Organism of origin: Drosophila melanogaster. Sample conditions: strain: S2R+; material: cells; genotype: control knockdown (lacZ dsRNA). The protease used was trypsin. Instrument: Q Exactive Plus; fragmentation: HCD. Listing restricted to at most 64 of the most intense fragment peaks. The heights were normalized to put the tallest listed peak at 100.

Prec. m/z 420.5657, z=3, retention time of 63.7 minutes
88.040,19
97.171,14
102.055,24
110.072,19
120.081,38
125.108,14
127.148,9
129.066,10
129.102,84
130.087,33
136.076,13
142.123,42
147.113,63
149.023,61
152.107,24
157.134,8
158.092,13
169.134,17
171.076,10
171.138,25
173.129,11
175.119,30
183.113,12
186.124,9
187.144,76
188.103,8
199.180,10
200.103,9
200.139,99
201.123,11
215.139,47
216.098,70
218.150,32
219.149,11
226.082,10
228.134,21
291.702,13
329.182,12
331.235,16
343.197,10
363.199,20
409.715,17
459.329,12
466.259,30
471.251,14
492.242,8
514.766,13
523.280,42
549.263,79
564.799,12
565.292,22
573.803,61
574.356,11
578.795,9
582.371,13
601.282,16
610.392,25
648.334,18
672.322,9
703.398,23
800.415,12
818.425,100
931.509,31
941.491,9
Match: LTNIDEDKIAK
Estimated probability: 99%
PTMs: none | Error: -1.3 ppm | Bonds covered: 10 of 10 | Observed mass: 1258.675 Da | Stretches of unproven order: none
Marked peaks: 818.425 = y7, 200.139 = y2-H2O, 129.102 = y1-H2O, 187.144 = a2, 216.098 = int(TN), 147.113 = y1, 573.803 = y10 2+, 215.139 = b2, 523.280 = y9 2+, 130.087 = y1-NH3, 218.150 = y2, 931.509 = y8, 466.259 = y8 2+, 102.055 = immonium E, 703.398 = y6, 565.292 = y10-NH3 2+, 228.134 = int(NI), 88.040 = immonium D, 409.715 = y7 2+, 331.235 = y3, 514.766 = y9-NH3 2+, 329.182 = b3, 564.799 = y10-H2O 2+, 800.415 = y7-H2O, 459.329 = y4, 201.123 = y2-NH3, 574.356 = y5, 343.197 = y6-H2O 2+, 188.103 = int(TN-CO)